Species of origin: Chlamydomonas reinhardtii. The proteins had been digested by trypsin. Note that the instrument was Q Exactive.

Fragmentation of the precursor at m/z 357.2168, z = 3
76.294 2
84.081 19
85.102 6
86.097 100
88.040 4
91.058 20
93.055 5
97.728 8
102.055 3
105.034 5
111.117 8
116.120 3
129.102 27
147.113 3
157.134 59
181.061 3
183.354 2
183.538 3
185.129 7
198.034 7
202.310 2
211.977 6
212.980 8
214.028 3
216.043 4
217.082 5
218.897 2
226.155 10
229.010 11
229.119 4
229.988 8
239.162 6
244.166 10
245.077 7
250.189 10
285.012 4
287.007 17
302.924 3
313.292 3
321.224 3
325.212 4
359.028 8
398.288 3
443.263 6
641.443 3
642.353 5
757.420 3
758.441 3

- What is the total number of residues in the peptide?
  Peptide length = 9 residues.

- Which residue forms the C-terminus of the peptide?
  K, lysine.

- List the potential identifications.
  - ALDELRKPK (confidence 95%)

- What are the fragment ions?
  147.113 y1, 244.166 y2, 641.443 y5, 321.224 y5²⁺, 443.263 y7²⁺, 185.129 b2, 129.102 y1-H2O, 226.155 y2-H2O, 157.134 a2, 217.082 internal-DE-CO, 229.119 internal-LD, 245.077 internal-DE, 398.288 internal-LRK, 84.081 Imm-K-NH3, 86.097 Imm-L/I, 88.040 Imm-D, 102.055 Imm-E

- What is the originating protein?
  II-55 respiratory protein (Q9T2Q2), residues 6 to 14 (other genes whose proteins hold it: 1).

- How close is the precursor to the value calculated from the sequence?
  Since the calculated m/z is 357.2170, the error works out to -0.5 ppm.

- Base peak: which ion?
  You are looking at Imm-L/I at m/z 86.097, which corresponds to the immonium ion of leucine or isoleucine.

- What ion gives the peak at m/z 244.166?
  That peak, m/z 244.166, is y2: the last 2 residues (PK), charge 1+.